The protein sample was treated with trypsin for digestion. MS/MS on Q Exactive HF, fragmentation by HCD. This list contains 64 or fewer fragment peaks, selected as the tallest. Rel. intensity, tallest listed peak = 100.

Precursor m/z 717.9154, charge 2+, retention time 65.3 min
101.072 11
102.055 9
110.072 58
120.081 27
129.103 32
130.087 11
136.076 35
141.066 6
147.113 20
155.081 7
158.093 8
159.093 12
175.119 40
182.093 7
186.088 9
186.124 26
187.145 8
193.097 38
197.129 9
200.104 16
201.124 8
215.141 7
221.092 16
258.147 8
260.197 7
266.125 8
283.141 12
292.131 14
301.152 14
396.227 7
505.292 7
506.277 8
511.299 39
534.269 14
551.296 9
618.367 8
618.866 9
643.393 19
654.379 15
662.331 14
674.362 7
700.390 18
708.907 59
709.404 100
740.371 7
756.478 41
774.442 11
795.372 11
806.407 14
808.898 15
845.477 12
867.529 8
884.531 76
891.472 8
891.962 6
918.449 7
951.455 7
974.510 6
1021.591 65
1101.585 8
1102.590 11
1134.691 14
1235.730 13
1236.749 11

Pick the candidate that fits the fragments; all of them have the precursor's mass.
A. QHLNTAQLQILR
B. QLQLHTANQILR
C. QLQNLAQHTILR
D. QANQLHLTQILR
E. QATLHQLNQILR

E fits best. Matched ions (b and y): 2 for A, 2 for B, 1 for C, 4 for D and 12 for E.

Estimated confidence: confident, 99%
Annotated peaks: 101.072 [a1+]; 110.072 [immonium H]; 158.093 [y1-NH3+]; 175.119 [y1+]; 182.093 [b2-H2O+]; 187.145 [internal-TL-CO]; 197.129 [internal-TL-H2O]; 200.104 [b2+]; 215.141 [internal-TL]; 266.125 [internal-HQ]; 283.141 [b3-H2O+]; 301.152 [b3+]; 396.227 [b4-H2O+]; 511.299 [y8++]; 534.269 [b5-NH3+]; 551.296 [b5+]; 618.367 [y10++]; 618.866 [y10++ isotope]; 643.393 [y5+]; 662.331 [b6-NH3+]; 708.907 [precursor-H2O++]; 709.404 [precursor-NH3++]; 756.478 [y6+]; 884.531 [y7+]; 1021.591 [y8+]; 1134.691 [y9+]; 1235.730 [y10+]